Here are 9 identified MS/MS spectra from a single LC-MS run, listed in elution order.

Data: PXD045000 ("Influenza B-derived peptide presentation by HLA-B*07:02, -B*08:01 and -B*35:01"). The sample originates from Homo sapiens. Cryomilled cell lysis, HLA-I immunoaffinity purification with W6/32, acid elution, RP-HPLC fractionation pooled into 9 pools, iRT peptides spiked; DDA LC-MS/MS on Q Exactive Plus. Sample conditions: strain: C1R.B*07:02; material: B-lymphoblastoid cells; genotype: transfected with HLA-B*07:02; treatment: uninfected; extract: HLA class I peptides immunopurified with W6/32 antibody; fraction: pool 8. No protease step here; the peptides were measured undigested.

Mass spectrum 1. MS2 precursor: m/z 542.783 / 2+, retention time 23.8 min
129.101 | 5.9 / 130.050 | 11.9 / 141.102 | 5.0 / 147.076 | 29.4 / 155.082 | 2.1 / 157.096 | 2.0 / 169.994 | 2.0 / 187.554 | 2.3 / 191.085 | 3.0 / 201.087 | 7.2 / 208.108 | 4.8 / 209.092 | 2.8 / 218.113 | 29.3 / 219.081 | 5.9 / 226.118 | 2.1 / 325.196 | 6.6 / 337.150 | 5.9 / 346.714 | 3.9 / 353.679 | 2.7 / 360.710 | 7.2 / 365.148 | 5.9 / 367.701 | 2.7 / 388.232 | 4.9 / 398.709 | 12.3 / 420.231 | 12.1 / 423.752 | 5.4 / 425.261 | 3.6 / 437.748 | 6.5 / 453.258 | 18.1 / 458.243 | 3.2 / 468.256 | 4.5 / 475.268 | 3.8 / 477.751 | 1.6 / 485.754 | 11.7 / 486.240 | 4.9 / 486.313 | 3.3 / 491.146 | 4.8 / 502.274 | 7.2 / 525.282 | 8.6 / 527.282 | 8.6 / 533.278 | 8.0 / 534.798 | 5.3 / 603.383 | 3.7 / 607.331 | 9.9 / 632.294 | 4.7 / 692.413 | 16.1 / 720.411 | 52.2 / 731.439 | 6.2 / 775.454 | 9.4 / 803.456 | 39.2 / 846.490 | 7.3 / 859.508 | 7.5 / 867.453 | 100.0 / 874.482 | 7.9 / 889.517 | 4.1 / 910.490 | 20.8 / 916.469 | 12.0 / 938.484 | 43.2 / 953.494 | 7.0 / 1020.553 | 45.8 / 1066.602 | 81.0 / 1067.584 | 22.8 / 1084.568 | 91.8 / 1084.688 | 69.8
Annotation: 867.453: b(8), 720.411: b(7), 938.484: b(9), 803.456: b(8)-CH4SO, 147.076: y(1), 218.113: y(2), 910.490: a(9), 453.258: b(4), 916.469: y(8), 130.050: y(1)-NH3, 607.331: b(6), 533.278: b(5)-NH3, 360.710: b(7)^2, 201.087: y(2)-NH3, 325.196: b(3), 365.148: y(3), 141.102: a(2), 486.240: int(PGLM[+15.9949]A), 425.261: a(4)
Candidates:
  APRQPGLM[+15.9949]AQ, 0.99

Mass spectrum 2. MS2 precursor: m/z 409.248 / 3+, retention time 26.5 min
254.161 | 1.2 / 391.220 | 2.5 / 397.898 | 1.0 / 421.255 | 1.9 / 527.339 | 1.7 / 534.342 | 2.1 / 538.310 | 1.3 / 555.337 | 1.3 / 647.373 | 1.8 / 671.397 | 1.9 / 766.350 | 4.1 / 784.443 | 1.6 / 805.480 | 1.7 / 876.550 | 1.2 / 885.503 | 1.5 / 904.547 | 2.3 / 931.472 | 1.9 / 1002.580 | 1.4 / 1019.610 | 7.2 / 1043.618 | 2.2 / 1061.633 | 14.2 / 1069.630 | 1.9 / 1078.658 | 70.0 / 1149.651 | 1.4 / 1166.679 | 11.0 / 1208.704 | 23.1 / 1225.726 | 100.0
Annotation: 1225.726: prec, 904.547: b(7), 1043.618: b(8)-NH3, 534.342: y(4), 671.397: y(5), 1069.630: y(8), 421.255: y(3), 527.339: a(4), 805.480: b(6), 538.310: b(4)-NH3, 555.337: b(4), 876.550: a(7)
Candidates:
  RLREHLVRF, 0.90

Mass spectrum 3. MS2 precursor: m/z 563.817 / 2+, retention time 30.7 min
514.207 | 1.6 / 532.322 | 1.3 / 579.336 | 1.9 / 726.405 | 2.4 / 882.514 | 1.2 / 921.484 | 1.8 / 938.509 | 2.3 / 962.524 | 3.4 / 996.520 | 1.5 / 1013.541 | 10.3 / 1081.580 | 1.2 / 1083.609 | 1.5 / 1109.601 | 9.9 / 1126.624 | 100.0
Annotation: 1126.624: prec, 962.524: y(8)-NH3, 726.405: y(6), 938.509: b(7), 579.336: y(5), 921.484: b(7)-NH3, 882.514: y(7)
Candidates:
  FPRFPHRGL, 0.90

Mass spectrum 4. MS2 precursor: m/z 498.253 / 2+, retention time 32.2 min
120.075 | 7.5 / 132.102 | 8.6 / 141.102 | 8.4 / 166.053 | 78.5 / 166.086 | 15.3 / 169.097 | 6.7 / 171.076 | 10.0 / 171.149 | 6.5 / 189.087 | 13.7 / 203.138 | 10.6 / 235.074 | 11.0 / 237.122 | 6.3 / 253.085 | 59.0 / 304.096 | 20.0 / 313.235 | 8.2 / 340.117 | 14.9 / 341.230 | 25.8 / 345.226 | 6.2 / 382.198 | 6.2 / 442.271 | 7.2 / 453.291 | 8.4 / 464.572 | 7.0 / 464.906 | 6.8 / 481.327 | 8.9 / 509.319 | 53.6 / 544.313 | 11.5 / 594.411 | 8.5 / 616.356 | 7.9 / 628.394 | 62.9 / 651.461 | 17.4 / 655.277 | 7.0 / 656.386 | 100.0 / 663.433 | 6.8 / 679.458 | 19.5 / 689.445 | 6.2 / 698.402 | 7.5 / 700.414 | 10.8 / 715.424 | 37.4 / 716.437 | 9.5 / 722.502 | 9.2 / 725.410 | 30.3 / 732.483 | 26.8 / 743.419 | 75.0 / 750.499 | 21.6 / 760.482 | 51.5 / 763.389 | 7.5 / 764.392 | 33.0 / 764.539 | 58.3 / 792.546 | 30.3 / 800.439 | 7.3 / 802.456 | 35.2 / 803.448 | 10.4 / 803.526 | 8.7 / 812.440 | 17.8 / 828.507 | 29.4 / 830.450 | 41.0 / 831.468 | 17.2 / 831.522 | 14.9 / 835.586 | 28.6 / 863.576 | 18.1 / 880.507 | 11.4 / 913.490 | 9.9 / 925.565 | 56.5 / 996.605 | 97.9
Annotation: 656.386: b(6), 166.053: y(1), 743.419: b(7), 628.394: a(6), 253.085: y(2), 509.319: b(5), 830.450: b(8), 715.424: a(7), 802.456: a(8), 725.410: b(7)-H2O, 341.230: b(3), 812.440: b(8)-H2O, 340.117: y(3), 189.087: y(2)-CH4SO, 235.074: y(2)-H2O, 481.327: a(5), 313.235: a(3), 655.277: y(6)
Candidates:
  RIAPAFSSM[+15.9949], 0.99
Probably co-isolated: APKRPPLAF (2+, m/z 498.80): 166.086: y(1), 169.097: b(2), 237.122: y(2), 453.291: b(4), 544.313: y(5), 700.414: y(6), 760.482: b(7), 828.507: y(7), 831.522: b(8), 925.565: y(8)

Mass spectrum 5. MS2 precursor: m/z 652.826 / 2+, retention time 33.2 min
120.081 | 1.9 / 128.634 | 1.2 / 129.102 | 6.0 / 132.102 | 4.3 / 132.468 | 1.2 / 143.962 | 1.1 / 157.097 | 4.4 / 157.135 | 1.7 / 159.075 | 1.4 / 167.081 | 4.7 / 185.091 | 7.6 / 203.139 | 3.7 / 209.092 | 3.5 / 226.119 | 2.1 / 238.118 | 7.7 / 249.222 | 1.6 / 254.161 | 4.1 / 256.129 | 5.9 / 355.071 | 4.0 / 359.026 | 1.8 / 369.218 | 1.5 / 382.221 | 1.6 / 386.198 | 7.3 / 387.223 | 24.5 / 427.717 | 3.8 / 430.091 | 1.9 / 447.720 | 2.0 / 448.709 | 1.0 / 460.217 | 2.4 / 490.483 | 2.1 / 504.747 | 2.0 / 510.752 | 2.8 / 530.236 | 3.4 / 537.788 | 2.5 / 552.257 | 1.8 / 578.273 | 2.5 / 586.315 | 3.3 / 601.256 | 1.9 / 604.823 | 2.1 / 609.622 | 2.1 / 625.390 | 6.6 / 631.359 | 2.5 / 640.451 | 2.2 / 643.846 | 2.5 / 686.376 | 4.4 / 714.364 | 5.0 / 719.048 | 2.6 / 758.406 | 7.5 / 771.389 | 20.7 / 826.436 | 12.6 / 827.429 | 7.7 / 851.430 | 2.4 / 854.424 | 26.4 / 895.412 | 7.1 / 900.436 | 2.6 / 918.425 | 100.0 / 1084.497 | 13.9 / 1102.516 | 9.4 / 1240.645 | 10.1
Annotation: 918.425: b(8), 854.424: b(8)-CH4SO, 387.223: y(4), 771.389: b(7), 1084.497: b(10)-H2O, 1102.516: b(10), 238.118: int(PSA-H2O), 185.091: int(PS), 386.198: b(7)^2, 256.129: int(PSA), 714.364: b(6), 167.081: int(PS-H2O), 686.376: a(6), 157.097: int(PS-CO), 132.102: y(1), 254.161: b(2), 203.139: y(2), 586.315: b(5), 578.273: b(11)-H2O^2, 226.119: int(PQ), 120.081: Imm-F, 382.221: b(3), 369.218: y(4)-H2O, 159.075: int(SA)
Candidates:
  RPQGFQGM[+15.9949]PSAI, 0.99

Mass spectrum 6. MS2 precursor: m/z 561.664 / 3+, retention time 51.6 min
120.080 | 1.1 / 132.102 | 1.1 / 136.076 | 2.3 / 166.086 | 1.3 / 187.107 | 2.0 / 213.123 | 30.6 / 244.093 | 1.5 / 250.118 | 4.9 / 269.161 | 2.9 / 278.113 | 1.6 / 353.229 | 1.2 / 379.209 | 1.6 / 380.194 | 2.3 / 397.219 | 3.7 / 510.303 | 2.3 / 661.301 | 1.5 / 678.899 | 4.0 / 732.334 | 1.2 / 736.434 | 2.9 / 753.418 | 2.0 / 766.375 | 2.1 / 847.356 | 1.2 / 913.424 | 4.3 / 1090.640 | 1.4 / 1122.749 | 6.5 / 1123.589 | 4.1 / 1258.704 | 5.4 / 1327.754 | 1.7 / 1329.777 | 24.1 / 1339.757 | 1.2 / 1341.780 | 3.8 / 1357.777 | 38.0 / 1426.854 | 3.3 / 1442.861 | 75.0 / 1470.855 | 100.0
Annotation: 1470.855: b(13), 1442.861: a(13), 1357.777: b(12), 213.123: y(2), 1329.777: a(12), 1258.704: b(11), 136.076: Imm-Y, 187.107: int(SV), 353.229: b(3), 1339.757: b(12)-H2O, 120.080: Imm-F
Candidates:
  VPRPYIAARFSVLPP, 0.90

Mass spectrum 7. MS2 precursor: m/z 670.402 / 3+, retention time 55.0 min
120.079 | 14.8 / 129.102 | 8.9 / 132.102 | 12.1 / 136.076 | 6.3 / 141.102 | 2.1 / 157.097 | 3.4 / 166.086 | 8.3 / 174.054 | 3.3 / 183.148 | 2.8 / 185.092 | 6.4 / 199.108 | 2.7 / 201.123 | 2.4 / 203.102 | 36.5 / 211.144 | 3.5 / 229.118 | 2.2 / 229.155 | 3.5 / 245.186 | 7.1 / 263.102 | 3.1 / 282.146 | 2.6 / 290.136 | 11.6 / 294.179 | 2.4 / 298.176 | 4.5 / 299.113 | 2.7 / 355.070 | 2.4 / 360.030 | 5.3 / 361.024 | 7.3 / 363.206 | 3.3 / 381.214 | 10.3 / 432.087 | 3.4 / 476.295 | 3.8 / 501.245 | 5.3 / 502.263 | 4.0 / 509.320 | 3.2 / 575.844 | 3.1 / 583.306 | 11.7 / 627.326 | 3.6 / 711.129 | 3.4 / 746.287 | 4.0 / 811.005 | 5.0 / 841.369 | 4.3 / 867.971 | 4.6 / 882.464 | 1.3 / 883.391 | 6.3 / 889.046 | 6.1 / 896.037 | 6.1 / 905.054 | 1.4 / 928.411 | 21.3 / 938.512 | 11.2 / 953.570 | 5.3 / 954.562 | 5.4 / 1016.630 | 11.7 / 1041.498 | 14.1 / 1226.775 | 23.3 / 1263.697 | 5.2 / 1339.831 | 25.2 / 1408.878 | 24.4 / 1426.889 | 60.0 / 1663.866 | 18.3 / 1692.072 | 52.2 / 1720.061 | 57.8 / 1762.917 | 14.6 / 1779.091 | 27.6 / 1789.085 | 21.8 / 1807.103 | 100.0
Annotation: 1807.103: b(17), 1426.889: b(13), 1720.061: b(16), 1692.072: a(16), 203.102: y(2), 1779.091: a(17), 1339.831: b(12), 1408.878: b(13)-H2O, 1226.775: b(11), 1789.085: b(17)-H2O, 1016.630: b(9), 583.306: y(6), 290.136: y(3), 381.214: int(SPPV), 185.092: y(2)-H2O, 811.005: b(15)^2, 298.176: int(TPV), 211.144: int(PL), 183.148: int(PL-CO), 199.108: int(PT), 282.146: int(SPP), 201.123: int(IS), 294.179: int(PPV)
Candidates:
  RPRPTPVLVPLISPPVSPS, 0.90

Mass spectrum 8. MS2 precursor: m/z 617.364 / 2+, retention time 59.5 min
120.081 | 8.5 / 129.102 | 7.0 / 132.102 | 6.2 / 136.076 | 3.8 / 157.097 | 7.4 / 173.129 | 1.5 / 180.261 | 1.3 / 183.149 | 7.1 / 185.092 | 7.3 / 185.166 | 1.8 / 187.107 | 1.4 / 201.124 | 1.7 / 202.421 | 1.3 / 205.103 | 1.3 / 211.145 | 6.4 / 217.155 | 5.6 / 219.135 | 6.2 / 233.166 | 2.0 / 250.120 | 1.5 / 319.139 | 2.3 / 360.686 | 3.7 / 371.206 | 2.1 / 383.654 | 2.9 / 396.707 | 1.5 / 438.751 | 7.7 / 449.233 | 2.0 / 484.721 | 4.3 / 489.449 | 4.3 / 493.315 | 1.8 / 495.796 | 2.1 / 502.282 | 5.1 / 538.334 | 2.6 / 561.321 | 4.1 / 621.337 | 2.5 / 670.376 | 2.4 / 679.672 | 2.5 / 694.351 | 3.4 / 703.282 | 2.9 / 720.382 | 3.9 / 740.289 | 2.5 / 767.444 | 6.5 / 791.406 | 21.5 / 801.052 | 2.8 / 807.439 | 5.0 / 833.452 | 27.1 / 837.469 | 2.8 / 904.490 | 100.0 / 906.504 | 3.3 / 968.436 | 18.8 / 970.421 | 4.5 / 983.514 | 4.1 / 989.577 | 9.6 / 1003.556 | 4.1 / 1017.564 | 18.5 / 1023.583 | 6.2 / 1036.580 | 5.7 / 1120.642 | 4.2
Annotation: 904.490: b(9), 833.452: b(8), 1017.564: b(10), 989.577: a(10), 157.097: int(PS-CO), 185.092: int(PS), 183.149: a(2), 211.145: b(2), 1023.583: y(10), 217.155: y(2), 1120.642: y(11), 538.334: y(5), 187.107: int(SV)
Candidates:
  LPSVEGLHAIVV, 0.90
  KYGKENAIVVL, 0.05

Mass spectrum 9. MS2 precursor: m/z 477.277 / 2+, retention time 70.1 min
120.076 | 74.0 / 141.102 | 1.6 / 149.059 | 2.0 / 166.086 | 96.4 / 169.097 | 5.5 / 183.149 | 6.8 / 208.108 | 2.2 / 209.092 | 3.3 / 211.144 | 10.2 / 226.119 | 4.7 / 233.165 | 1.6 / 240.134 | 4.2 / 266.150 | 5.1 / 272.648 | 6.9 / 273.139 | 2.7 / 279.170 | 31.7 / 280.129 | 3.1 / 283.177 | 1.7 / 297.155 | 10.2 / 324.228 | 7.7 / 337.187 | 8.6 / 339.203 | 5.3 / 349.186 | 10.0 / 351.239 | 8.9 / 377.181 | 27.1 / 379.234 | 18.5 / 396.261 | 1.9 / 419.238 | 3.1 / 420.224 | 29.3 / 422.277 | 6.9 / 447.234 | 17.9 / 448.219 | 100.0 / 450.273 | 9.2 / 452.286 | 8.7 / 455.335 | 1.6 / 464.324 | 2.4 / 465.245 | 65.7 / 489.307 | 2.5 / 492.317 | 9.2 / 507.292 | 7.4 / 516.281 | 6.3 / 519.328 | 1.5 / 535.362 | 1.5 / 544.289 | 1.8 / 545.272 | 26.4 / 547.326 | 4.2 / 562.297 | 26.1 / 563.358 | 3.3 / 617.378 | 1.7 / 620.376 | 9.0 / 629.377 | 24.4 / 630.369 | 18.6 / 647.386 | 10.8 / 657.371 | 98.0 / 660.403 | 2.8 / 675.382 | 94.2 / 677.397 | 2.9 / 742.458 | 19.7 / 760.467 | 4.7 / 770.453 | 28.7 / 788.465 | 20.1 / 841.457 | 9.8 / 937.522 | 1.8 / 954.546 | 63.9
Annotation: 448.219: b(5)-NH3, 657.371: b(7)-H2O, 166.086: y(1), 675.382: b(7), 465.245: b(5), 279.170: y(2), 770.453: b(8)-H2O, 377.181: b(4)-NH3, 545.272: b(6)-NH3, 562.297: b(6), 788.465: b(8), 379.234: int(PAPL), 447.234: b(5)-H2O, 647.386: a(7), 297.155: b(3), 211.144: int(PL), 492.317: int(PAPLL), 337.187: int(PAPA), 324.228: int(PLL), 183.149: int(PL-CO), 169.097: int(PA), 266.150: int(PAP), 226.119: b(2), 760.467: a(8), 547.326: int(PAPAPL), 240.134: int(APA), 209.092: b(2)-NH3, 280.129: b(3)-NH3, 489.307: y(4), 208.108: b(2)-H2O, 544.289: b(6)-H2O, 141.102: int(PA-CO)
Candidates:
  QPAPAPLLF, 0.99